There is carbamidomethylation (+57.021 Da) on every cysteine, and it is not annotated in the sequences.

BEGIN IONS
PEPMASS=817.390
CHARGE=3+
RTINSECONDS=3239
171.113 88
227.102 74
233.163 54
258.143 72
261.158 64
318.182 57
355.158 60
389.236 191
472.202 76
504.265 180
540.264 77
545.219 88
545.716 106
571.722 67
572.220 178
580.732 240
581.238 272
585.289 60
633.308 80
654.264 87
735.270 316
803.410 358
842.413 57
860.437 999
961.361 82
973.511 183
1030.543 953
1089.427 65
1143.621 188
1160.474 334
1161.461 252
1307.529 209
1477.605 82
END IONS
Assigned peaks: 171.113 = internal LG; 227.102 = internal PE; 233.163 = internal FL-CO; 258.143 = y2-H2O; 261.158 = internal FL; 318.182 = internal FLG; 355.158 = internal PEQ; 389.236 = y3; 504.265 = y4; 545.219 = b9 2+; 545.716 = b9 2+ isotope; 571.722 = b10-H2O 2+; 572.220 = b5; 580.732 = b10 2+; 581.238 = b10 2+ isotope; 633.308 = y5; 654.264 = b11 2+; 735.270 = b6; 803.410 = y7; 842.413 = y8-H2O; 860.437 = y8; 961.361 = b8; 973.511 = y9; 1030.543 = y10; 1089.427 = b9; 1143.621 = y11; 1160.474 = b10; 1307.529 = b11
Peptide call: GDFDHYPEQAFLGIGGLEDLEK (99%)
Modifications: none | Chemical formula: C111H160N26O37 | Calculated mass: 2449.1438 Da | Explained intensity: 91% | From protein: ATP synthase subunit beta (atpD, A0A9R0UD36) | Protein positions: 446-467 | Precursor neutral mass: 2449.148 Da | Order taken from the database: G1-H5, P7-E8, G16-L17, L20-K22

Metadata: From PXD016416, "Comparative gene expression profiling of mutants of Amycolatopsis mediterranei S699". The sample was obtained from Amycolatopsis mediterranei S699. Sample conditions: material: cells. The protein sample was treated with trypsin for digestion. Instrument used: Q Exactive.